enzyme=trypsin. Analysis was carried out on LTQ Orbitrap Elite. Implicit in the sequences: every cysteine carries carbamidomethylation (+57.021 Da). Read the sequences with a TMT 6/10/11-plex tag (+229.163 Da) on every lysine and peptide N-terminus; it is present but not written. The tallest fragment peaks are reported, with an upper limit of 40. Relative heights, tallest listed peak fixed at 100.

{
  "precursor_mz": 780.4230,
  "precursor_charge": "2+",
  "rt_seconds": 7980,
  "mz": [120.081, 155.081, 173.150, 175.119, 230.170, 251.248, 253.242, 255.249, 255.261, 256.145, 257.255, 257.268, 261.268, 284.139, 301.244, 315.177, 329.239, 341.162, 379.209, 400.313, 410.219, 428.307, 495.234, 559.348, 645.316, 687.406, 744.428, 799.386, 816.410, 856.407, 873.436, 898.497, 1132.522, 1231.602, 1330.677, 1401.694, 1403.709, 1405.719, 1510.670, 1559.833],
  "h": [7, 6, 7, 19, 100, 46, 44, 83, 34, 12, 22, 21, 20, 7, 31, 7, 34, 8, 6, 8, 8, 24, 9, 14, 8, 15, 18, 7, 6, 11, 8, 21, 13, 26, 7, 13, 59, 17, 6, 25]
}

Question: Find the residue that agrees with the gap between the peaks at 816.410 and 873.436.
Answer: The distance between the peaks is 57.026, which fits the residue mass of glycine (G), 57.021.

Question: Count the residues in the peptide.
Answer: 12 amino acid residues.

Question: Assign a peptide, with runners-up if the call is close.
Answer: VVMQGPGPWGFR
P(correct): 0.99

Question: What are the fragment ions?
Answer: 175.119 y1 +R, 379.209 y3 +GF, 816.410 y7, 873.436 y8 +G, 1231.602 y11 +VMQ, 329.239 b1 +V, 428.307 b2 +V, 559.348 b3 +M, 687.406 b4 +Q, 744.428 b5 +G, 898.497 b7 +PG, 645.316 y5-NH3, 799.386 y7-NH3, 856.407 y8-NH3, 301.244 a1, 400.313 a2, 1559.833 precursor, 341.162 internal-GPW, 495.234 internal-PGPWG, 120.081 immonium F, 230.170 whole tag

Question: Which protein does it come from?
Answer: PDZ and LIM domain 1 (elfin) (A0A3Q2DS03), residues 6 to 17.

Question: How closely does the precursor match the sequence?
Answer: The calculated m/z equals 780.4213; accordingly, the error equals +2.1 ppm.